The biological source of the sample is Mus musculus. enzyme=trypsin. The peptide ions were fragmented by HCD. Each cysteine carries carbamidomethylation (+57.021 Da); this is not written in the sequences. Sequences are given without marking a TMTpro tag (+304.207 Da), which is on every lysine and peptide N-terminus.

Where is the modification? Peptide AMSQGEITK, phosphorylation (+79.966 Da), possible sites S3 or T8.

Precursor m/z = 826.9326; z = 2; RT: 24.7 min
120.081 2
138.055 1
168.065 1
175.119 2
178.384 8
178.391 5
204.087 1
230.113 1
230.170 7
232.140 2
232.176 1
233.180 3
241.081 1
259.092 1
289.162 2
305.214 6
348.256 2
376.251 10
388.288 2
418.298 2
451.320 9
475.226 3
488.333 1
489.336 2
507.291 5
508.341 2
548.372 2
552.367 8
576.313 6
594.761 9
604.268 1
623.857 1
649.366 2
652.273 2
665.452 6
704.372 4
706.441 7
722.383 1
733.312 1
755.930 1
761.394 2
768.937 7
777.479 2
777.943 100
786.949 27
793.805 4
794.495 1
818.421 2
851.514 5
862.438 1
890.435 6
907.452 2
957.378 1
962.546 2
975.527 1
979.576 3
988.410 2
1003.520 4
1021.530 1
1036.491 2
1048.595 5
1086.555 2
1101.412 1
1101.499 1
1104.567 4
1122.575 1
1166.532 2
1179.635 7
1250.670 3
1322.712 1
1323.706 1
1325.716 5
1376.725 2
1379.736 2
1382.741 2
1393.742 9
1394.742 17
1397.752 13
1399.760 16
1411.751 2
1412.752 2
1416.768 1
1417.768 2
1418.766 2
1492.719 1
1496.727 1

Modification at S3 explains y2 at 552.367, y3 at 665.452 and y5 at 851.514; modification at T8 does not. S3 is the modified position, so the peptide reads AMS(+79.97)QGEITK.

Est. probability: 0.99
Labelled peaks: 777.94 = prec-H3PO4^2, 376.25 = b1, 451.32 = y1, 552.37 = y2, 1179.64 = y8-H3PO4, 890.44 = b6-H3PO4, 665.45 = y3, 305.21 = tag ion, 576.31 = b3-H3PO4, 507.29 = b2, 851.51 = y5, 1048.60 = y7-H3PO4, 1003.52 = b7-H3PO4, 1104.57 = b8-H3PO4, 704.37 = b4-H3PO4, 979.58 = y6, 761.39 = b5-H3PO4, 988.41 = b6, 348.26 = a1, 962.55 = y6-NH3, 818.42 = prec-NH3^2, 794.50 = y4, 1101.50 = b7